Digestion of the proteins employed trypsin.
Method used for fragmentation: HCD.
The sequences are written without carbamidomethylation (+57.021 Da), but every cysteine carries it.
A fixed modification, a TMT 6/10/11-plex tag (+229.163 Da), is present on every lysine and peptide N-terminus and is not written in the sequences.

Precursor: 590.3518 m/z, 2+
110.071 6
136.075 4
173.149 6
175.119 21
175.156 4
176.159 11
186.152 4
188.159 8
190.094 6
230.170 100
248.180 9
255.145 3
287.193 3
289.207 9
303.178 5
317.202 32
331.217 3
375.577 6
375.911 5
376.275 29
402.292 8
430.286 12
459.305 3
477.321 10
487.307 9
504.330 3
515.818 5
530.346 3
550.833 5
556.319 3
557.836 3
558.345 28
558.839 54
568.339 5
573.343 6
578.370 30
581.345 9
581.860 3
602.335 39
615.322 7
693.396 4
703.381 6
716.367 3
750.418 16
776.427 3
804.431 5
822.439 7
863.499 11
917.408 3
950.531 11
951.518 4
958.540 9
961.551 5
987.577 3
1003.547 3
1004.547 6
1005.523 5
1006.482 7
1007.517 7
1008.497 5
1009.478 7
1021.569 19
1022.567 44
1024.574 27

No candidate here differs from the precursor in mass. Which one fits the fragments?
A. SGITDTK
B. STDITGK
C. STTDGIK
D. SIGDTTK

The peptide is SIGDTTK (D).

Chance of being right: 0.99
Peak annotations:
- whole tag, 230.17
- a1, 289.21
- b1, 317.20
- y1, 376.28
- a2, 402.29
- b2, 430.29
- y2, 477.32
- b3, 487.31
- y3, 578.37
- parent-18^2, 581.35
- b4, 602.34
- y4, 693.40
- b5, 703.38
- y5, 750.42
- b6, 804.43
- y6, 863.50